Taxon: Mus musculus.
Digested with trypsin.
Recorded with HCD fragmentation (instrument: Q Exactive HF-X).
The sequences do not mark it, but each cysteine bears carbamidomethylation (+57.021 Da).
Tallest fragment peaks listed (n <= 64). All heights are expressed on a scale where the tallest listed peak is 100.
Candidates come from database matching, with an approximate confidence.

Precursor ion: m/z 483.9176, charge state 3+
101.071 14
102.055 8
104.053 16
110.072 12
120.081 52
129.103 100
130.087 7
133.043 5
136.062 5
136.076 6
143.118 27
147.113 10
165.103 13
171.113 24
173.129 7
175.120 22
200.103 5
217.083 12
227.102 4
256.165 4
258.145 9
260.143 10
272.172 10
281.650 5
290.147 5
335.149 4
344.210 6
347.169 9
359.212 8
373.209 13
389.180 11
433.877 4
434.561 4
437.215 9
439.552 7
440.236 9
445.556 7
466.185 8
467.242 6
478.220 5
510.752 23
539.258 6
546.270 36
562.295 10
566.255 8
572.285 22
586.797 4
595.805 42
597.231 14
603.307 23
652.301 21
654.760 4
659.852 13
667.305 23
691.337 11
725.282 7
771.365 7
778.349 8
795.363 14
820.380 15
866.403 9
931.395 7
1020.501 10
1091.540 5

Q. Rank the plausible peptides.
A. {"MKVASLEESKGDR": "confident, 99%"}

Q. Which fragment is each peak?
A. y11++ (595.805), y10++ (546.270), y9++ (510.752), b11-NH3++ (572.285), y1+ (175.120), immonium M (104.053), y7+ (820.380), y12++ (659.852), y6+ (691.337), y5+ (562.295), b2+ (260.143), y9+ (1020.501), y12+++ (440.236), VAS internal (258.145), y3+ (347.169), immonium E (102.055), b3+ (359.212), y5++ (281.650), y10+ (1091.540), y2+ (290.147), y11-H2O++ (586.797)
Likely interfering peptide: VAQTEFDR (2+, m/z 483.24): b2+ (171.113), y3+ (437.215), y4+ (566.255), y5+ (667.305), y6+ (795.363), y7+ (866.403)